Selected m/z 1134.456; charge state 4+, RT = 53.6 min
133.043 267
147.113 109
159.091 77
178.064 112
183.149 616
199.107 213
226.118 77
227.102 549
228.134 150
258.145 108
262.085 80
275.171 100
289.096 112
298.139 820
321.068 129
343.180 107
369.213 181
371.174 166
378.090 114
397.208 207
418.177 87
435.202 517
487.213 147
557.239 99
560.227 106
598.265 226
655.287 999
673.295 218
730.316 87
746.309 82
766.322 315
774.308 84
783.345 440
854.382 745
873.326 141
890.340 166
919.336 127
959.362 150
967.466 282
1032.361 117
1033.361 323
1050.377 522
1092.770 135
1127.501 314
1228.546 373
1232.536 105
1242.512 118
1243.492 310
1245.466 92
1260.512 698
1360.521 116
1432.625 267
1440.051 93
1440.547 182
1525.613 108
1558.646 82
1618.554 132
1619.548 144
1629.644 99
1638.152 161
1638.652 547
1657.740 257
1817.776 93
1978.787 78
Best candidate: LNSGDWGC(cam)C(cam)PIPEAVC(cam)C(cam)SDNQHC(cam)C(cam)PQGFTC(cam)LAQGYC(cam)QK [high, 99%]
Mods: carbamidomethylation on C8, carbamidomethylation on C9, carbamidomethylation on C16, carbamidomethylation on C17, carbamidomethylation on C23, carbamidomethylation on C24, carbamidomethylation on C30 and carbamidomethylation on C36
Formula: C184H276N56O63S8
Explained intensity: 81%
Species: Mus musculus
Ions assigned: y5 = 655.287; b3-NH3 = 298.139; y7 = 854.382; b11 = 1260.512; internal PE = 227.102; y27(2+) 13C = 1638.652; b9 = 1050.377; y3 = 435.202; y6 = 783.345; y10 = 1228.546; y6-NH3 = 766.322; y9 = 1127.501; b11-NH3 = 1243.492; y8 = 967.466; imm. C(cam) = 133.043; y12 = 1432.625; y14 = 1657.740; y4 = 598.265; b6 = 673.295; internal PE-CO = 199.107; internal PEAV = 397.208; y23(2+) 13C = 1440.547; b8 = 890.340; internal C(cam)PI = 371.174; y27(2+) = 1638.152; b2 = 228.134; b5 = 487.213; b8-NH3 = 873.326; internal C(cam)C(cam) = 321.068; b11-H2O = 1242.512; b9-H2O = 1032.361; internal GC(cam)C(cam) = 378.090; internal C(cam)Q = 289.096; y1 = 147.113; y2-NH3 = 258.145; y2 = 275.171; y27-NH3(2+) = 1629.644; internal PEAVC(cam) = 557.239; y23(2+) = 1440.051; y15 = 1817.776; y3-NH3 = 418.177; b7 = 730.316; internal TC(cam) = 262.085; imm. W = 159.091; internal PQ = 226.118

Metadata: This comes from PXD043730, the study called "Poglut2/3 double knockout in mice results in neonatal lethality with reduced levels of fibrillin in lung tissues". Derived from Mus musculus. Enzymatic digestion was performed using trypsin. Precursors were fragmented using HCD; instrument: Q Exactive.